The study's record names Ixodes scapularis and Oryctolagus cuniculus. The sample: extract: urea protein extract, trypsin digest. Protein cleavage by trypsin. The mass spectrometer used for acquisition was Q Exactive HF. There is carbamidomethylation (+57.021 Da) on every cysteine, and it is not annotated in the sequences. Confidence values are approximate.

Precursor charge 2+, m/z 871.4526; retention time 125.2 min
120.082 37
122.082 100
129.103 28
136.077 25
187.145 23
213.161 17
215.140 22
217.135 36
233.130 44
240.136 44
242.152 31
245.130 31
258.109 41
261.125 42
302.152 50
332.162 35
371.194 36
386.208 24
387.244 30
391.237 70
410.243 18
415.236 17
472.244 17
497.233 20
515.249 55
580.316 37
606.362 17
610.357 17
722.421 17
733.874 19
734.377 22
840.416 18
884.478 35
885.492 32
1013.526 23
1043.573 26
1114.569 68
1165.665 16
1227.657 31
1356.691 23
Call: (carb)-TIQELTEFMSKPFK (0.75)
Peak assignments: imm. F 120.082, y1-H2O+ 129.103, b2-H2O+ 240.136, IQE internal 371.194, b3+ 386.208, y3+ 391.237, QELT internal 472.244, b4-H2O+ 497.233, b4+ 515.249, y5+ 606.362, y12-H2O++ 733.874, y12-NH3++ 734.377, b7-H2O+ 840.416, y7+ 884.478, y8+ 1013.526, y9+ 1114.569, y10+ 1227.657, y11+ 1356.691